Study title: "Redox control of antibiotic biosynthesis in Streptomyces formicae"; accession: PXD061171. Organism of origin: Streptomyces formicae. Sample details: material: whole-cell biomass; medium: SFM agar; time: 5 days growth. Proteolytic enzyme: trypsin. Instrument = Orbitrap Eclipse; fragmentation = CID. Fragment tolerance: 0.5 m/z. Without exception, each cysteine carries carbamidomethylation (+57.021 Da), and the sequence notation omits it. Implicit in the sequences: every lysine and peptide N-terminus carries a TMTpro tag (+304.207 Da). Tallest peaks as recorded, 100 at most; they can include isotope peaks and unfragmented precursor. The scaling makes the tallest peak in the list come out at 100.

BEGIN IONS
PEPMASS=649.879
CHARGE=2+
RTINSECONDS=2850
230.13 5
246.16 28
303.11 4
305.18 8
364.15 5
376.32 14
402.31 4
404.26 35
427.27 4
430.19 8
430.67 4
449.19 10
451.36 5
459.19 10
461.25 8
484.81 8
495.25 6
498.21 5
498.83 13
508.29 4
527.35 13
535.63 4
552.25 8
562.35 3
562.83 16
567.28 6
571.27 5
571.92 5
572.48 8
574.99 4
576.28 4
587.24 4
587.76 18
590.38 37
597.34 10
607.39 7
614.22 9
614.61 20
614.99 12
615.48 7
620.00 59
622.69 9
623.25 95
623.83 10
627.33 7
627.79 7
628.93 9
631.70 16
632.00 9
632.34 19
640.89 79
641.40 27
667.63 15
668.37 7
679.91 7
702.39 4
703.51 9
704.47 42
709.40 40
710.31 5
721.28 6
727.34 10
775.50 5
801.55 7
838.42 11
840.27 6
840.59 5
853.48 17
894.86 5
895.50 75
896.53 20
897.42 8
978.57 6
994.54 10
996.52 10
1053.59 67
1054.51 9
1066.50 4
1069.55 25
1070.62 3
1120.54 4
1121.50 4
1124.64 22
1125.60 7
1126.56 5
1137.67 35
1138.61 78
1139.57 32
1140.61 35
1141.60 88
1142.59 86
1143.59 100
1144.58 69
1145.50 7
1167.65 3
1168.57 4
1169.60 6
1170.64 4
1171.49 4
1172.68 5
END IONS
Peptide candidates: {"VGEHLGVGAR": "very strong, 99%"}
Modified residues: only the fixed ones | Calculated mass: 1297.7427 Da | Intensity explained: 31% | Bonds covered: 9 of 9 | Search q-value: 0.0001 | Protein: Roadblock/LAMTOR2 domain-containing protein (KY5_0534c, A0A291Q1T4) | Protein positions: 118-127 | Order not fixed by the main ion series: none
Assigned peaks: [(230.13, "y5 2+"), (246.16, "y2"), (303.11, "y3"), (376.32, "a1"), (402.31, "y4"), (404.26, "b1"), (459.19, "y5"), (461.25, "b2"), (498.83, "b7 2+"), (527.35, "b8 2+"), (562.35, "a3"), (562.83, "b9 2+"), (590.38, "b3"), (640.89, "precursor-H2O 2+"), (709.40, "y7"), (710.31, "y7 M+1"), (727.34, "b4"), (838.42, "y8"), (840.59, "b5"), (895.50, "y9"), (896.53, "y9 M+1"), (978.57, "b7-H2O"), (996.52, "b7"), (1053.59, "b8"), (1054.51, "b8 M+1"), (1124.64, "b9"), (1125.60, "b9 M+1")]